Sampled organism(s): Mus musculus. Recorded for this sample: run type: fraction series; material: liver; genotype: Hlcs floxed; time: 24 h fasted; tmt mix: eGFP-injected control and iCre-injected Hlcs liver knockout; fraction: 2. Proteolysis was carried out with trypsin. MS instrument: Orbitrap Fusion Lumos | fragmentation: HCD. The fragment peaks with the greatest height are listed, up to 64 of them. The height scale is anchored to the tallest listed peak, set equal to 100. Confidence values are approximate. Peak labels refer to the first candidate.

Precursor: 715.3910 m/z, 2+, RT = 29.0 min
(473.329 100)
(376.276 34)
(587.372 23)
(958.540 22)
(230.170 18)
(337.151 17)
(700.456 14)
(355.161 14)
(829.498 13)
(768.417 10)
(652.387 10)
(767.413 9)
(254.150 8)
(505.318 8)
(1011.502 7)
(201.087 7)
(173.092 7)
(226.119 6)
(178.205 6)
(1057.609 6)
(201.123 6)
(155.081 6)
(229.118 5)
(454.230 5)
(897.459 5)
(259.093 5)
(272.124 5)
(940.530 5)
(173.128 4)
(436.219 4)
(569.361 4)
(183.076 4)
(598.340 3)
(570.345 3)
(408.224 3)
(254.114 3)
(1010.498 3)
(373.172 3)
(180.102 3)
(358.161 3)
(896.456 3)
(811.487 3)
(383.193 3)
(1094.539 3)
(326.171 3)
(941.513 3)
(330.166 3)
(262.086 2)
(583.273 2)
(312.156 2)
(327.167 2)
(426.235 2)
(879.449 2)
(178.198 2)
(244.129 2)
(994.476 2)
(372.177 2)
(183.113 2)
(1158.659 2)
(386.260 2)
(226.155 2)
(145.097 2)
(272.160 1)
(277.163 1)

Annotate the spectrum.
473.33 -> y2, 376.28 -> y1, 587.37 -> y3, 958.54 -> y6, 230.17 -> whole tag, 700.46 -> y4, 355.16 -> b4-H2O, 829.50 -> y5, 254.15 -> internal-ATV-H2O, 201.09 -> b2, 173.09 -> a2, 1057.61 -> y7, 201.12 -> internal-TV, 229.12 -> internal-VE, 454.23 -> b5-H2O, 259.09 -> internal-EE, 272.12 -> b3, 940.53 -> y6-H2O, 173.13 -> internal-TV-CO, 569.36 -> y3-H2O, 183.08 -> b2-H2O, 570.35 -> y3-NH3, 254.11 -> b3-H2O, 373.17 -> b4, 358.16 -> internal-VEE, 811.49 -> y5-H2O, 941.51 -> y6-NH3, 330.17 -> internal-TVE, 583.27 -> b6-H2O, 312.16 -> internal-TVE-H2O, 244.13 -> a3, 372.18 -> internal-EEL, 183.11 -> internal-TV-H2O, 1158.66 -> y8, 272.16 -> internal-ATV

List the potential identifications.
EAATVEELNPK(+229.16) (confidence 0.99)

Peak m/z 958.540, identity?
Peak at m/z 958.540, assigned y6: the last 6 residues (EELNPK), charge 1+.